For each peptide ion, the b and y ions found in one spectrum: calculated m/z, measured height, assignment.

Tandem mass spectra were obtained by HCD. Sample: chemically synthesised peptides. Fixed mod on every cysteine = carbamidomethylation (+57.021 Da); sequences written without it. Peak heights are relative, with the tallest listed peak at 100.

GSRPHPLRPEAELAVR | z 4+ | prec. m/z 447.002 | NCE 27
> 175.119  11 (y1)
> 268.140  21 (b5++)
> 274.187  7 (y2)
> 301.162  4 (b3)
> 345.224  25 (y3)
> 417.579  100 (y11+++)
> 442.745  21 (y8++)
> 443.234  21 (b12+++)
> 458.309  21 (y4)
> 520.796  7 (y9++)
> 535.274  61 (b5)
> 577.338  25 (y10++)
> 587.351  4 (y5)
> 599.826  4 (b11++)
> 625.864  93 (y11++)
> 664.347  29 (b12++)
> 720.889  4 (b13++)
> 756.408  7 (b14++)

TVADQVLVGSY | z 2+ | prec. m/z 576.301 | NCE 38
> 182.081  100 (y1)
> 201.123  25 (b2)
> 269.113  29 (y2)
> 272.160  3 (b3)
> 326.135  6 (y3)
> 515.246  8 (b5)
> 614.314  10 (b6)
> 727.398  3 (b7)

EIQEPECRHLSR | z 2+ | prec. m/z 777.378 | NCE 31
> 175.119  34 (y1)
> 243.134  6 (b2)
> 262.151  11 (y2)
> 371.193  15 (b3)
> 375.235  6 (y3)
> 414.716  31 (y6++)
> 500.235  9 (b4)
> 512.294  23 (y4)
> 527.764  100 (y8++)
> 590.264  5 (b9++)
> 592.285  8 (y9++)
> 646.806  5 (b10++)
> 656.315  14 (y10++)
> 690.322  8 (b11++)
> 712.857  49 (y11++)
> 828.426  9 (y6)
> 1042.462  9 (b8)
> 1054.521  8 (y8)
> 1183.564  5 (y9)
> 1292.605  5 (b10)
> 1379.637  14 (b11)

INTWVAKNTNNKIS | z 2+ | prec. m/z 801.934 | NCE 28
> 219.134  2 (y2)
> 228.134  30 (b2)
> 329.182  33 (b3)
> 347.229  7 (y3)
> 515.261  12 (b4)
> 614.330  12 (b5)
> 637.846  7 (y11++)
> 676.362  7 (y6)
> 685.367  9 (b6)
> 688.370  19 (y12++)
> 692.870  21 (b12++)
> 745.392  7 (y13++)
> 749.412  100 (b13++)
> 790.405  9 (y7)
> 813.462  7 (b7)
> 918.500  9 (y8)
> 989.537  30 (y9)
> 1088.606  19 (y10)
> 1142.595  7 (b10)
> 1256.638  9 (b11)
> 1274.685  7 (y11)
> 1375.733  5 (y12)
> 1384.733  7 (b12)

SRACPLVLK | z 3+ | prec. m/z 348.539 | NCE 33
> 147.113  68 (y1)
> 238.108  3 (b4++)
> 244.140  25 (b2)
> 260.197  46 (y2)
> 285.205  6 (y5++)
> 315.178  25 (b3)
> 359.265  23 (y3)
> 472.349  10 (y4)
> 475.208  100 (b4)
> 569.402  9 (y5)
> 685.345  4 (b6)